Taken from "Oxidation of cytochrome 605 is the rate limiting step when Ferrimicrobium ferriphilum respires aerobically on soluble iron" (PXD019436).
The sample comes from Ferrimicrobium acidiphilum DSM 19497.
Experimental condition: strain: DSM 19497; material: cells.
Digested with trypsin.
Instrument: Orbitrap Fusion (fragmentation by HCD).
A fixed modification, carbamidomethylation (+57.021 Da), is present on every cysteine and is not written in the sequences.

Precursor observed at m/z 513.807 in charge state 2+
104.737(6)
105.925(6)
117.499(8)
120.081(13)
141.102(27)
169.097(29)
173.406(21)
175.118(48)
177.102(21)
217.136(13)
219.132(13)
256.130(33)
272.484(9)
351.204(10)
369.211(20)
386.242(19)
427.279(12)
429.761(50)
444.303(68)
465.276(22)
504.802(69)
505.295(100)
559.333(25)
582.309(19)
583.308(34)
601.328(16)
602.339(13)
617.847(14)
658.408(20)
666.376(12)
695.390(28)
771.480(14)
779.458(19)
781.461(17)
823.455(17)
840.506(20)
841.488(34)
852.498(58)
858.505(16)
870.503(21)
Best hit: PASLVDLRR 99%
Calculated monoisotopic mass: 1025.5982 Da; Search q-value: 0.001; Protein: 30S ribosomal protein S1 (rpsA, A0A0D8FSJ1); Residues: 156-164; Protein's organism: Ferrimicrobium acidiphilum; Cleavage: one end was not made by the enzyme; Order not fixed by the main ion series: L7-R8
Peak labels:
104.737(6) unassigned
105.925(6) unassigned
117.499(8) unassigned
120.081(13) unassigned
141.102(27) a2
169.097(29) b2
173.406(21) unassigned
175.118(48) y1
177.102(21) unassigned
217.136(13) unassigned
219.132(13) unassigned
256.130(33) b3
272.484(9) unassigned
351.204(10) b4-H2O
369.211(20) b4
386.242(19) y6++
427.279(12) y3-NH3
429.761(50) y7++
444.303(68) y3
465.276(22) y8++
504.802(69) precursor-H2O++
505.295(100) precursor-NH3++
559.333(25) y4
582.309(19) unassigned
583.308(34) b6
601.328(16) unassigned
602.339(13) unassigned
617.847(14) unassigned
658.408(20) y5
666.376(12) unassigned
695.390(28) unassigned
771.480(14) y6
779.458(19) unassigned
781.461(17) unassigned
823.455(17) unassigned
840.506(20) y7-H2O
841.488(34) y7-NH3
852.498(58) b8
858.505(16) y7
870.503(21) unassigned